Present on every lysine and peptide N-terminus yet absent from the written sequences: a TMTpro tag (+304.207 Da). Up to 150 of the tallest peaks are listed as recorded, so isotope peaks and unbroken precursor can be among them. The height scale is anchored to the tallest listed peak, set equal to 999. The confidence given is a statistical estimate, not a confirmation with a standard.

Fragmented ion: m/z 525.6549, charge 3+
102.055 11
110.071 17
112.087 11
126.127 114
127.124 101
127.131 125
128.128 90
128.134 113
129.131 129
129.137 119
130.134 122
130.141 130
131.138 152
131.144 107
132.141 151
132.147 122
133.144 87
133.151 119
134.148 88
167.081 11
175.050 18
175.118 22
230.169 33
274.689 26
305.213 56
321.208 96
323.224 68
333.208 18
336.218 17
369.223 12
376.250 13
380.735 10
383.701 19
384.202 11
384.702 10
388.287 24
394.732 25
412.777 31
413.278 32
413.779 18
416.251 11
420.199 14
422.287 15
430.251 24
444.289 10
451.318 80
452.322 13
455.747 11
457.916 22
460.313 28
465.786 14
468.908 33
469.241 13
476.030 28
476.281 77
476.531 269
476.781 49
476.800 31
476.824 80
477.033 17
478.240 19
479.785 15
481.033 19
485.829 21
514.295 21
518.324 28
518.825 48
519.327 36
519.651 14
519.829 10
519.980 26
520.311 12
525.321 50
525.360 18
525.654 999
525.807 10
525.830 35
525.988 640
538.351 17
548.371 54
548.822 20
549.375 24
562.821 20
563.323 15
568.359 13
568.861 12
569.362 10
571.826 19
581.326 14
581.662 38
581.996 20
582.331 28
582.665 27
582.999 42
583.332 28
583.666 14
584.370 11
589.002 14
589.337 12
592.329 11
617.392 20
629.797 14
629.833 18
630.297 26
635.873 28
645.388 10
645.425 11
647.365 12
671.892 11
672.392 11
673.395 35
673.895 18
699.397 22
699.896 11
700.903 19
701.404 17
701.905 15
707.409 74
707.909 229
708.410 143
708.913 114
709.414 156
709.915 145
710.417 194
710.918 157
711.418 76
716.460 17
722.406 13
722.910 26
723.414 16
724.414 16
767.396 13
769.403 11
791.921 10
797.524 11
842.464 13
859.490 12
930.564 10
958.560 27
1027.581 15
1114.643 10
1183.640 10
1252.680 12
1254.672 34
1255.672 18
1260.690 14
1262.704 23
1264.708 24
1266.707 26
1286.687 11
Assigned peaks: 525.65 (precursor³⁺); 525.99 (precursor³⁺ 13C); 131.14 (reporter); 132.14 (reporter); 130.14 (reporter); 129.13 (reporter); 127.13 (reporter); 130.13 (reporter); 132.15 (reporter); 133.15 (reporter); 129.14 (reporter); 126.13 (reporter); 128.13 (reporter); 131.14 (reporter); 127.12 (reporter); 321.21 (b3-H2O²⁺); 128.13 (reporter); 134.15 (reporter); 133.14 (reporter); 451.32 (y1); 305.21 (whole tag); 548.37 (y2); 958.56 (b6); 274.69 (y2²⁺); 519.98 (precursor-NH3³⁺); 394.73 (b4²⁺); 430.25 (b5²⁺); 549.38 (y2 13C); 514.30 (b7²⁺); 562.82 (b8²⁺); 548.82 (y8-H2O²⁺); 617.39 (y3); 716.46 (y4); 479.79 (b6²⁺); 563.32 (b8²⁺ 13C); 1027.58 (b7); 519.65 (precursor-H2O³⁺); 452.32 (y1 13C); 842.46 (b5-NH3); 859.49 (b5); 520.31 (precursor-NH3³⁺ 13C); 112.09 (Imm-R-NH3); 102.06 (Imm-E); 930.56 (a6); 1114.64 (y8)
Call: RPTEAVS[-18.0106]PK
Confidence in the match: 90%
Chemical formula: C58[13C]14H121N15[15N]4O19 | Backbone bonds with an ion: 6 of 8 | Measured neutral mass: 1573.943 Da | Order not shown by the fragments: P2-E4

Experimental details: TMT-labelled peptides enriched for phosphopeptides (pS/pT/pY), fractionated, analysed by LC-MS with a 180 min gradient. Digested with trypsin. Which fragmentation method? HCD.